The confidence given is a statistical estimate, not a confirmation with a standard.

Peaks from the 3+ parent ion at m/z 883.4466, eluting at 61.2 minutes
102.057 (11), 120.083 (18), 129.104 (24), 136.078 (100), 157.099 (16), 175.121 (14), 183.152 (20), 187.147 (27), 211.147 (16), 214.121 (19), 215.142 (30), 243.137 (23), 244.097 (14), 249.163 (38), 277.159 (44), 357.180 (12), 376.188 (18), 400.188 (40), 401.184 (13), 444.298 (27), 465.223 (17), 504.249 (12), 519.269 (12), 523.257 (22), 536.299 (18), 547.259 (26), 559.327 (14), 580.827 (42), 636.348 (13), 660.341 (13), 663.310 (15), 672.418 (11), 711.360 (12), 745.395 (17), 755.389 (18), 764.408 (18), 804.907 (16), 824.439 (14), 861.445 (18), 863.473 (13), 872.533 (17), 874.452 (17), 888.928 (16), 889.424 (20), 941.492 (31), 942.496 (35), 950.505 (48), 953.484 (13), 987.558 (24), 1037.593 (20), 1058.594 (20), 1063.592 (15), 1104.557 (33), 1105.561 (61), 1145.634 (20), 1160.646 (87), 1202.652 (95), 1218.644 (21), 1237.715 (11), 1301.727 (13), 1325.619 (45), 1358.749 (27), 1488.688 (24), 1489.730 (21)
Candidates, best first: {"TLDMLHIEENEYPLSVQIFGGDK": 0.99}
Mods: none
Precursor error: +12.8 ppm
Share of listed intensity explained: 38%
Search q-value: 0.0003
Observed mass: 2647.318 Da
Order not shown by the fragments: T1-L2, D3-H6, E9-E11, G20-K23
Marked peaks: 102.057 immonium E, 120.083 immonium F, 129.104 y1-H2O, 136.078 immonium Y, 187.147 a2, 215.142 b2, 376.188 y4, 523.257 y5, 580.827 y11++, 636.348 y6, 663.310 b11++, 711.360 b6, 764.408 y7, 824.439 b7, 863.473 y8, 950.505 y9, 953.484 b8, 1063.592 y10, 1160.646 y11, 1325.619 b11, 1488.688 b12

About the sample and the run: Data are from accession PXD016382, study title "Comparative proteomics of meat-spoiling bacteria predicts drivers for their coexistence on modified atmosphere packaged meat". Sample details: material: bacterial cells; medium: meat simulation medium; time: exponential growth phase. Digested with trypsin. Instrument used: Q Exactive HF-X. Fragmentation used: HCD.